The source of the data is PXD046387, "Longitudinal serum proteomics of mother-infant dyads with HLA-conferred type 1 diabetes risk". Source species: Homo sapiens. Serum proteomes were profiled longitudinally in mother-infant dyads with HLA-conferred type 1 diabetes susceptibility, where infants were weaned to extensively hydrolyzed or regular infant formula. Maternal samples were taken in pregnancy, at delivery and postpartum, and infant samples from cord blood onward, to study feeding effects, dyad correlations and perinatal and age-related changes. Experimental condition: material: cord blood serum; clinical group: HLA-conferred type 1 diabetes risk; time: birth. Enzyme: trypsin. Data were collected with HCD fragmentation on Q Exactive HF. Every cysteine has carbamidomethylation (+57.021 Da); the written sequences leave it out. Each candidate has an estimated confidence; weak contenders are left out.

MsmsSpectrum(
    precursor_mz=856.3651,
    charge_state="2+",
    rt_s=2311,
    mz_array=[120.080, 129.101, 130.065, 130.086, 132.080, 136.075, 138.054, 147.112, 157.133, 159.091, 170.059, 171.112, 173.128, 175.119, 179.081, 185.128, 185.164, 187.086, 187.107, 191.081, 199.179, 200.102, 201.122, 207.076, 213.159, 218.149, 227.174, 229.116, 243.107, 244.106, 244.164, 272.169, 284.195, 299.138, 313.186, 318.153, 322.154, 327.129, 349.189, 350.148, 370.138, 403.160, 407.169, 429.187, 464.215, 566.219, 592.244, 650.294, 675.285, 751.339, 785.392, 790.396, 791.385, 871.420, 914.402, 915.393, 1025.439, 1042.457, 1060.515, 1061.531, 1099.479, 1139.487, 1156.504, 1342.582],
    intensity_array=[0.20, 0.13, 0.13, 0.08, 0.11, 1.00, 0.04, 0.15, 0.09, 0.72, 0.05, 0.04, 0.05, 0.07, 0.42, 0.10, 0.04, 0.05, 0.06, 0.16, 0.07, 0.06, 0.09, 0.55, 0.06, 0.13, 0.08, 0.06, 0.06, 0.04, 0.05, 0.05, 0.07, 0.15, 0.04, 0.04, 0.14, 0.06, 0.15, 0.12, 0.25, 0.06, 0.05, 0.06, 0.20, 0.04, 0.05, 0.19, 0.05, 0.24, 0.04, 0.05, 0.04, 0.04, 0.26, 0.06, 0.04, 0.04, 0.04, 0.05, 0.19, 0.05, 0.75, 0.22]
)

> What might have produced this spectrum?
{"(carb)-YYWGGQYTWDMAK": "high"}

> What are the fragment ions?
y1 = 147.112 | y2 = 218.149 | y3 = 349.189 | y4 = 464.215 | y5 = 650.294 | y6 = 751.339 | y7 = 914.402 | y8 = 1042.457 | y9 = 1099.479 | y10 = 1156.504 | y11 = 1342.582 | b1 = 207.076 | b2 = 370.138 | y1-H2O = 129.101 | y1-NH3 = 130.086 | y2-NH3 = 201.122 | y8-NH3 = 1025.439 | y10-NH3 = 1139.487 | a1 = 179.081 | GGQ internal = 243.107 | WG internal = 244.106 | YW-CO internal = 322.154 | YW internal = 350.148 | TWD internal = 403.160 | YWG internal = 407.169 | WGGQ internal = 429.187 | YTWD internal = 566.219 | imm. Y = 136.075 | imm. W = 159.091